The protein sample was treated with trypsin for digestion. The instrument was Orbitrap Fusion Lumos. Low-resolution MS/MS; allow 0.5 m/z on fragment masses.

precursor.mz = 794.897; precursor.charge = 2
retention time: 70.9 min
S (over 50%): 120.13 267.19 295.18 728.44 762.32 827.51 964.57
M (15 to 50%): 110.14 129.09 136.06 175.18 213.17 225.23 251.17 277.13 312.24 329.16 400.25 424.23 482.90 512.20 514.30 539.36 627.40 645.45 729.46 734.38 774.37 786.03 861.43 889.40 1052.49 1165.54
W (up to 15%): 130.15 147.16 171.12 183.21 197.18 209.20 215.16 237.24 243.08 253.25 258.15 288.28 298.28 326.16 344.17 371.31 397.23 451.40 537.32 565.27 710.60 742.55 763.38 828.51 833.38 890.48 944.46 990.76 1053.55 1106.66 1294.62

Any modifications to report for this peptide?
Yes. Modification entry: cyclisation to pyroglutamate on the N-terminus.

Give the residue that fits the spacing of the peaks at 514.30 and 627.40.
Taking the difference yields 113.10, in agreement with leucine or isoleucine (L/I), residue mass 113.08.

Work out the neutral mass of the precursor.
1587.779 Da, found by subtracting 1.00728 from the m/z and multiplying the difference by 2.

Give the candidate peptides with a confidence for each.
[Gln->pyro-Glu]-QGMPDLHVTLNAPGR, probability 0.99

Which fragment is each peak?
immonium H at 110.14, y1 at 175.18, y2-17 at 215.16, y3-17 at 312.24, y3 at 329.16, b4 at 397.23, y4 at 400.25, y9^2 at 482.90, b5 at 512.20, y5 at 514.30, y10^2 at 539.36, y6 at 627.40, y12^2 at 645.45, y7 at 728.44, y7 M+1 at 729.46, a7 at 734.38, b7 at 762.32, b7 M+1 at 763.38, precursor-18^2 at 786.03, y8 at 827.51, y8 M+1 at 828.51, a8 at 833.38, b8 at 861.43, b9-18 at 944.46, y9 at 964.57

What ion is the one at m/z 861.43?
Ion: b8. m/z: 861.43. Corresponds to the first 8 residues (QGMPDLHV), charge 1+.

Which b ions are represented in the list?
b4, b5, b7 and b8.